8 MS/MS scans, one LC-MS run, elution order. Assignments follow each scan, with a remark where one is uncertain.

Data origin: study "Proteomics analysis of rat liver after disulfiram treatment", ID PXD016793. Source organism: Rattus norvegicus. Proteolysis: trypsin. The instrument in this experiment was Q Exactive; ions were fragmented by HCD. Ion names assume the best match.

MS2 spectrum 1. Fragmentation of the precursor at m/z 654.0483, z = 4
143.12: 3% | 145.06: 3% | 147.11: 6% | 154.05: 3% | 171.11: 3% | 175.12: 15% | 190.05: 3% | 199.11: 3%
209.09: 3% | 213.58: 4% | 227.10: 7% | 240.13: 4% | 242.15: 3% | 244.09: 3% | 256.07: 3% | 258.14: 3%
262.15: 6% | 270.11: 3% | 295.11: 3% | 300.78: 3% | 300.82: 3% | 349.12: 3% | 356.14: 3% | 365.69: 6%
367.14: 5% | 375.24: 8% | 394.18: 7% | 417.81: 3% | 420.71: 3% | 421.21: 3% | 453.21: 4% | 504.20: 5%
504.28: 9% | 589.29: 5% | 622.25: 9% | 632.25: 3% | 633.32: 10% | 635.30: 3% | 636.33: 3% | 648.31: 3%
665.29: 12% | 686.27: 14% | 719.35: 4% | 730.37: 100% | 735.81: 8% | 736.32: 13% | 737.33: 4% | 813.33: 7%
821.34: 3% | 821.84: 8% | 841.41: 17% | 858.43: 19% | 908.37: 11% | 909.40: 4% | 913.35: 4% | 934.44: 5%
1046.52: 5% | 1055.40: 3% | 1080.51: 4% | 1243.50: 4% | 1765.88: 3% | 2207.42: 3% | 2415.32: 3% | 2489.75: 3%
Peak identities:
175.12  y1 +R
262.15  y2 +S
375.24  y3 +I
504.28  y4 +E
633.32  y5 +E
730.37  y6 +P
365.69  y6++
858.43  y7 +Q
367.14  b3 +DNH
504.20  b4 +H
632.25  b5 +Q
913.35  b8 +GSH
1243.50  b12
622.25  b12++
686.27  b13++ +Q
735.81  b14++ +V
821.84  b16++ +N(+0.98)G
841.41  y7-NH3
420.71  y7-H2O++
349.12  b3-H2O
244.09  b4-NH3++
813.33  b16-NH3++
143.12  internal-GI-CO
145.06  internal-GS
171.11  internal-GI
199.11  internal-PE-CO
209.09  internal-PE-H2O
227.10  internal-PE
242.15  internal-IQ
356.14  internal-PEE
421.21  y7-H2O++ isotope
Potential peptides:
1. DNHHQGSHSDGAQVN(+0.98)GIQPEEISR (0.85)
Calculated mass: 2612.1600 Da; Precursor mass error: +1.6 ppm; Intensity explained: 67%; Cleavages seen: 15 of 23

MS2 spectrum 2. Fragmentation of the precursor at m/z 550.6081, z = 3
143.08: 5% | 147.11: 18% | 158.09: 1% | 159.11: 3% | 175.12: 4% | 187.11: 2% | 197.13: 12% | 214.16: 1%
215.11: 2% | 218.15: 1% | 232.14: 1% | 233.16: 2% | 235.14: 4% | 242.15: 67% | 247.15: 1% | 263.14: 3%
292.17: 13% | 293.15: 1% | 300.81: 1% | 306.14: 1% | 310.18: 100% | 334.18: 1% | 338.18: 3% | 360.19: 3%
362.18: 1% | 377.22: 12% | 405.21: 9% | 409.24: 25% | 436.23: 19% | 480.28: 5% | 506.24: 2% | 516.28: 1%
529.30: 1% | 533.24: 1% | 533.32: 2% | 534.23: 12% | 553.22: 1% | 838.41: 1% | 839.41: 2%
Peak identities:
175.12  y1 +R
232.14  y2 +G
436.23  y4 +GF
838.41  b8
158.09  y1-NH3
215.11  y2-NH3
506.24  y9-NH3++
Potential peptides:
1. SPPRSPESGRYGFGR (0.85)
Calculated mass: 1648.8070 Da; Precursor mass error: -2.7 ppm; Intensity explained: 8%; Cleavages seen: 4 of 14

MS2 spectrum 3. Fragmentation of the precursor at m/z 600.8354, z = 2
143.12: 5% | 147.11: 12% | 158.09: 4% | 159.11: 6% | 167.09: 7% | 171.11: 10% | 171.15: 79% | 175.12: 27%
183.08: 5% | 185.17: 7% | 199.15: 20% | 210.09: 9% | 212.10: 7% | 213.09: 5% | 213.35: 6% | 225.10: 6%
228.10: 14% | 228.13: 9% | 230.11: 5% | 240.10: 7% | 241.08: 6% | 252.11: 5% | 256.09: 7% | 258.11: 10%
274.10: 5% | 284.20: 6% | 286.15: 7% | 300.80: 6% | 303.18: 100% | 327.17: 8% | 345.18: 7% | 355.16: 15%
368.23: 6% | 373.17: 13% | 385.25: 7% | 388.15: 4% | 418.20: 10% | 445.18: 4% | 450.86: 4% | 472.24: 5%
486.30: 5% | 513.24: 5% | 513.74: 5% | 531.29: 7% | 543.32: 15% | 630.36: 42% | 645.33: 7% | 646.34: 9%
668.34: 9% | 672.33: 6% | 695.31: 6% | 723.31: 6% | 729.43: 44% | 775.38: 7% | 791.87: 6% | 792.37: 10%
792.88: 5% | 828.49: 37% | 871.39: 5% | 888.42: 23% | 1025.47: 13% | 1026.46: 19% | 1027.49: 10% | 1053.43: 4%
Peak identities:
175.12  y1 +R
385.25  y3 +PI
486.30  y4 +T
543.32  y5 +G
630.36  y6 +S
729.43  y7 +V
828.49  y8 +V
274.10  b3 +(+27.99)-ASS
373.17  b4 +V
472.24  b5 +V
158.09  y1-NH3
368.23  y3-NH3
256.09  b3-H2O
355.16  b4-H2O
Potential peptides:
1. (+27.99)-ASSVVVSGTPIR (0.45)
2. AS(+27.99)SVVVSGTPIR (0.20)
3. ASS(+27.99)VVVSGTPIR (0.20)

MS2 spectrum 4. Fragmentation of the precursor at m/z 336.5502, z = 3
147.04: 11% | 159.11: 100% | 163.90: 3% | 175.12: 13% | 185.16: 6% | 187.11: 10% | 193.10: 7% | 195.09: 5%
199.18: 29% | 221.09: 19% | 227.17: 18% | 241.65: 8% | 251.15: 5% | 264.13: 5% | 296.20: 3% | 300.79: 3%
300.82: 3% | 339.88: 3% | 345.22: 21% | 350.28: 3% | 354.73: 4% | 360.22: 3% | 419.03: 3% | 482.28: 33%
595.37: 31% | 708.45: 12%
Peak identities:
175.12  y1 +R
345.22  y3 +GI
482.28  y4 +H
241.65  y4++
595.37  y5 +L
708.45  y6 +L
354.73  y6++
187.11  b2 +SV
159.11  a2
195.09  internal-HG
199.18  internal-LL-CO
227.17  internal-LL
251.15  internal-LH
Potential peptides:
1. SVLLLHGIR (0.99)
Calculated mass: 1006.6287 Da; Precursor mass error: +0.0 ppm; Intensity explained: 80%; Cleavages seen: 6 of 8

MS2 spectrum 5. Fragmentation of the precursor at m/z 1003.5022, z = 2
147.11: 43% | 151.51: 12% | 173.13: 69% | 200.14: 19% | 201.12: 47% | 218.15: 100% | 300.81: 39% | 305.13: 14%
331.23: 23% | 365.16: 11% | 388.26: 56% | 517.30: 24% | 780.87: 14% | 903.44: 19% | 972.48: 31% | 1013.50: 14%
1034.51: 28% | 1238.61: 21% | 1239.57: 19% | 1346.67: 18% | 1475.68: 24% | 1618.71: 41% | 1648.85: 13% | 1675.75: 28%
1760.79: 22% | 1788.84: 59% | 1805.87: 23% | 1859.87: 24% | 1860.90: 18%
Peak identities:
147.11  y1 +K
218.15  y2 +A
331.23  y3 +L
388.26  y4 +G
517.30  y5 +E
1034.51  y10
1805.87  y17
903.44  y17++
201.12  b2 +TV
972.48  b9
1675.75  b16
1788.84  b17 +L
1859.87  b18 +A
200.14  y2-H2O
173.13  a2
Potential peptides:
1. TVSQDEGVRPSTTMEGLAK (0.90)
Calculated mass: 2004.9786 Da; Precursor mass error: +5.6 ppm; Intensity explained: 68%; Cleavages seen: 7 of 18

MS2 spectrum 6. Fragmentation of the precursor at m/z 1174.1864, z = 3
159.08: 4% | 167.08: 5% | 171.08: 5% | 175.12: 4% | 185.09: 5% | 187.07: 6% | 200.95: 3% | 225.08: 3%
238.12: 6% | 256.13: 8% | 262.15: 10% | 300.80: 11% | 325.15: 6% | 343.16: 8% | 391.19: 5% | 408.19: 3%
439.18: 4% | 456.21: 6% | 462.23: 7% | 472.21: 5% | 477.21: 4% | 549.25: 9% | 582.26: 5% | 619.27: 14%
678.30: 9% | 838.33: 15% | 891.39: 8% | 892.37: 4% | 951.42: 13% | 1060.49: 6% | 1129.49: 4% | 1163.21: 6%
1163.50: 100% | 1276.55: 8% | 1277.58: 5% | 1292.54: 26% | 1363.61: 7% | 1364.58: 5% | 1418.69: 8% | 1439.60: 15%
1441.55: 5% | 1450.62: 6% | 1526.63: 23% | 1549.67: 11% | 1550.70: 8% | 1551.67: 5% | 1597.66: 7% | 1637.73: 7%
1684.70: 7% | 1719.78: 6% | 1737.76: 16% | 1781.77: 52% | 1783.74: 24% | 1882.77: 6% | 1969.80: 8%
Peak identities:
175.12  y1 +R
262.15  y2 +S
391.19  y3 +E
462.23  y4 +A
549.25  y5 +S
678.30  y6 +E
838.33  y7 +C(+57.02)
951.42  y8 +I
1163.50  y10 +PD
582.26  y10++
1292.54  y11 +E
1439.60  y12 +F
1526.63  y13 +S
1597.66  y14 +A
1684.70  y15 +S
1781.77  y16 +P
891.39  y16++
187.07  b2 +GE
1060.49  b10
1276.55  b12 +SE
1363.61  b13 +S
1450.62  b14 +S
1549.67  b15 +V
1737.76  b17 +ST
456.21  b5-H2O
1129.49  b11-H2O
1719.78  b17-H2O
159.08  a2
167.08  internal-PS-H2O
185.09  internal-PS
238.12  internal-PSA-H2O
256.13  internal-PSA
343.16  internal-PSAS
619.27  internal-PSASFE
Potential peptides:
1. GETSVTNDKQSESSVSTPSASFEPDIC(+57.02)ESAESR as its M+2 isotope (0.99)
Calculated mass: 3517.5275 Da; Intensity explained: 76%; Cleavages seen: 21 of 32

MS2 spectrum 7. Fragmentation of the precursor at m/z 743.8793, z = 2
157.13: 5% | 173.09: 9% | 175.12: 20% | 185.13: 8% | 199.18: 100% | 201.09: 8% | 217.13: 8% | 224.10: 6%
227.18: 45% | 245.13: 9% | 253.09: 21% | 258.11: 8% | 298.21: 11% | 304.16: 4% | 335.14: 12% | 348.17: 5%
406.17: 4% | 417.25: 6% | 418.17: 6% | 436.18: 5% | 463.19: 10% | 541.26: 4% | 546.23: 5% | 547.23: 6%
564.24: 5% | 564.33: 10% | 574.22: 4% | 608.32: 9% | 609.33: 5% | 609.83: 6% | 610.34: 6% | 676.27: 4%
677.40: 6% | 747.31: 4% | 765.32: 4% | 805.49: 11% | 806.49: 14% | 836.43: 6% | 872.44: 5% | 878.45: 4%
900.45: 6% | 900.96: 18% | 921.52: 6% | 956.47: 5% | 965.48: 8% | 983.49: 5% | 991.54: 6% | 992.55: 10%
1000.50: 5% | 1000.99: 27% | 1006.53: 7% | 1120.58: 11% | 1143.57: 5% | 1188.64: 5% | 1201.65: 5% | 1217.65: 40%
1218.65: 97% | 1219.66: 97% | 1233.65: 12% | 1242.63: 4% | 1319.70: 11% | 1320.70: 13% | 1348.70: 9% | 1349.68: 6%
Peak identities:
175.12  y1 +R
608.32  y5
836.43  y7 +ID
1006.53  y9 +GL
1120.58  y10 +N
1233.65  y11 +L
1348.70  y12 +D
253.09  b2 +HD
245.13  y2-NH3
348.17  b3-H2O
463.19  b4-NH3
Potential peptides:
1. HDLNGLIDQAFSR as its M+1 isotope (0.90)
Calculated mass: 1484.7372 Da; Intensity explained: 14%; Cleavages seen: 7 of 12

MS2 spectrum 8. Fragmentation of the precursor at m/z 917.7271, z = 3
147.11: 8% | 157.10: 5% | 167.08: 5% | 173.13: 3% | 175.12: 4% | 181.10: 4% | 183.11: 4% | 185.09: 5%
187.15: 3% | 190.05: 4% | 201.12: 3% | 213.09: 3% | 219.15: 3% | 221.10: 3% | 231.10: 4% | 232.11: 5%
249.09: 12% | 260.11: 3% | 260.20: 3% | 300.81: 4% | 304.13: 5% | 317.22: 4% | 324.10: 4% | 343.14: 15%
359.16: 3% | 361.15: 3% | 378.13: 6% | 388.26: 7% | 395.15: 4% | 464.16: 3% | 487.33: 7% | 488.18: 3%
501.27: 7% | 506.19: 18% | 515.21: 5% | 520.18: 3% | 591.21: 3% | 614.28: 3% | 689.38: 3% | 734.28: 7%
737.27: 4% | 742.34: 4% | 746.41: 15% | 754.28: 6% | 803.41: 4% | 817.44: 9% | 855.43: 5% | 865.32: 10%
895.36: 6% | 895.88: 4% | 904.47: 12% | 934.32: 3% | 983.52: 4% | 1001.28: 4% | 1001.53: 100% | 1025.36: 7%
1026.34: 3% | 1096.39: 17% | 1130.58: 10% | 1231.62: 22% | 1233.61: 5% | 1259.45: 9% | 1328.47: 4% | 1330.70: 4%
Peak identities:
147.11  y1 +K
260.20  y2 +I
317.22  y3 +G
388.26  y4 +A
487.33  y5 +V
689.38  y7 +SD
746.41  y8 +G
817.44  y9 +A
904.47  y10 +S
1001.53  y11 +P
501.27  y11++
1130.58  y12 +E
1231.62  y13 +T
249.09  b2 +M(+15.99)T
378.13  b3 +E
506.19  b4 +Q
734.28  b6 +PM
865.32  b7 +M
1025.36  b8 +C(+57.02)
1096.39  b9 +A
1259.45  b10 +Y
983.52  y11-H2O
185.09  b2-CH4SO
488.18  b4-H2O
221.10  a2
173.13  internal-VT-CO
183.11  internal-VT-H2O
201.12  internal-VT
213.09  internal-TE-H2O
231.10  internal-TE
232.11  internal-C(+57.02)V-CO
260.11  internal-C(+57.02)V
324.10  internal-YC(+57.02)
343.14  internal-C(+57.02)VT-H2O
359.16  internal-TEQ
361.15  internal-C(+57.02)VT
515.21  internal-PSAGSD
591.21  internal-PMMC(+57.02)A
754.28  internal-PMMC(+57.02)AY
Potential peptides:
1. M(+15.99)TEQPMMC(+57.02)AYC(+57.02)VTEPSAGSDVAGIK as its M+2 isotope (0.99)
Calculated mass: 2748.1573 Da; Intensity explained: 79%; Cleavages seen: 20 of 24